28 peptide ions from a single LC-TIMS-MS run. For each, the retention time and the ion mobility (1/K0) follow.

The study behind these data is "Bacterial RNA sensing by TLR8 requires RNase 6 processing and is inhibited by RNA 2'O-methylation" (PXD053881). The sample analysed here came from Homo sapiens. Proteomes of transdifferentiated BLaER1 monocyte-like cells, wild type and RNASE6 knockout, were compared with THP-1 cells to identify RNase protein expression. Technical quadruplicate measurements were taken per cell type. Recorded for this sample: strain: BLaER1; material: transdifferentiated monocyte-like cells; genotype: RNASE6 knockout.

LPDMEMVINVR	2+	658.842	74.1	0.955
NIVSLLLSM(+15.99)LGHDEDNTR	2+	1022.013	89.5	1.249
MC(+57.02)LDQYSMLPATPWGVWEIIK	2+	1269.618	95.1	1.360
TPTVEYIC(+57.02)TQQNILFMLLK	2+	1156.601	93.3	1.259
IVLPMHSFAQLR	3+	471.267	65.2	0.813
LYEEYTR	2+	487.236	18.1	0.840
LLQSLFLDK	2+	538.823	69.0	0.877
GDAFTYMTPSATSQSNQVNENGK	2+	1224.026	49.0	1.245
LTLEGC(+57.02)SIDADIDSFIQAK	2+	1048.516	87.1	1.162
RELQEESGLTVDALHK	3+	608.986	34.1	0.901
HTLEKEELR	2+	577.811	12.9	0.916
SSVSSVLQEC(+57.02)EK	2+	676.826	32.1	0.942
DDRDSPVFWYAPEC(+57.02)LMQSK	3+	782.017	83.7	0.897
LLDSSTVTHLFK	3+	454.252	64.8	0.782
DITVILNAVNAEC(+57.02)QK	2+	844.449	79.5	1.097
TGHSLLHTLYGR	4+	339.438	27.6	0.723
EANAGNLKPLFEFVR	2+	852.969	73.2	1.096
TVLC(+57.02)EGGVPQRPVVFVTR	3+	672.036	57.8	0.881
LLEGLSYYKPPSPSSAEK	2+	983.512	56.7	1.206
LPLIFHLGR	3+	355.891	68.7	0.725
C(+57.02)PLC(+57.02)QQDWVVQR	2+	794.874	50.0	1.035
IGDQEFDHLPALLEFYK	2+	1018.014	86.2	1.204
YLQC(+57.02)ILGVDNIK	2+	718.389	67.8	1.007
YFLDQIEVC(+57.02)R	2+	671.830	67.5	0.947
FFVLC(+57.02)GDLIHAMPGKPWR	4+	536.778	79.7	0.865
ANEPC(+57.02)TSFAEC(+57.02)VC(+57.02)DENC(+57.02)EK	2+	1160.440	44.1	1.211
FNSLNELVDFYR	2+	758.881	82.6	1.017
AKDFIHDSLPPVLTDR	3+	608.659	63.1	0.833